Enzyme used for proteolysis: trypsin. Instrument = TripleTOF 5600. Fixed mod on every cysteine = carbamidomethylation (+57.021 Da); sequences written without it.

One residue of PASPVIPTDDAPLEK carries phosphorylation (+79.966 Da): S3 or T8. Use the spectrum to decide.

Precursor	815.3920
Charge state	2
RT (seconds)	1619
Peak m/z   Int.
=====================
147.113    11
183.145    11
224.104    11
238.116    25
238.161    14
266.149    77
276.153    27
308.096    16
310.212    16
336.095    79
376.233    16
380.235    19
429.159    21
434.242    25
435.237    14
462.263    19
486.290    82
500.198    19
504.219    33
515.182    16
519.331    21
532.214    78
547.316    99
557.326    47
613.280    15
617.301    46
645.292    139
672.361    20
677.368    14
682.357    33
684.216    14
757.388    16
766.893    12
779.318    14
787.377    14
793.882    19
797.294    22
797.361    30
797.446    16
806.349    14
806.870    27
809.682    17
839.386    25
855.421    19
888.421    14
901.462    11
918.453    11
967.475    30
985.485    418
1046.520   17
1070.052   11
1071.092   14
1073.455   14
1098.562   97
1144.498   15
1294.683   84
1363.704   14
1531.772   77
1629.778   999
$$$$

The position is S3, as in PAS[Phospho]PVIPTDDAPLEK. Checked against b6 at 645.292, y9 at 985.485 and y10 at 1098.562: S3 fits, no fit for T8.

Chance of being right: 0.99
Fragment ions:
| m/z | ion |
|---|---|
| 147.113 | y1 |
| 238.116 | b3-H3PO4 |
| 276.153 | y2 |
| 308.096 | a3 |
| 310.212 | internal PVI |
| 336.095 | b3 |
| 429.159 | internal PTDD |
| 434.242 | b5-H3PO4 |
| 486.290 | y4 |
| 500.198 | internal PTDDA |
| 504.219 | a5 |
| 532.214 | b5 |
| 547.316 | b6-H3PO4 |
| 557.326 | y5 |
| 617.301 | a6 |
| 645.292 | b6 |
| 672.361 | y6 |
| 682.357 | y13-H3PO4++ |
| 787.377 | y7 |
| 806.870 | prec-NH3++ |
| 888.421 | y8 |
| 967.475 | y9-H2O |
| 985.485 | y9 |
| 1046.520 | b11-H3PO4 |
| 1073.455 | b10 |
| 1098.562 | y10 |
| 1144.498 | b11 |
| 1294.683 | y12 |
| 1363.704 | y13-H3PO4 |
| 1629.778 | prec |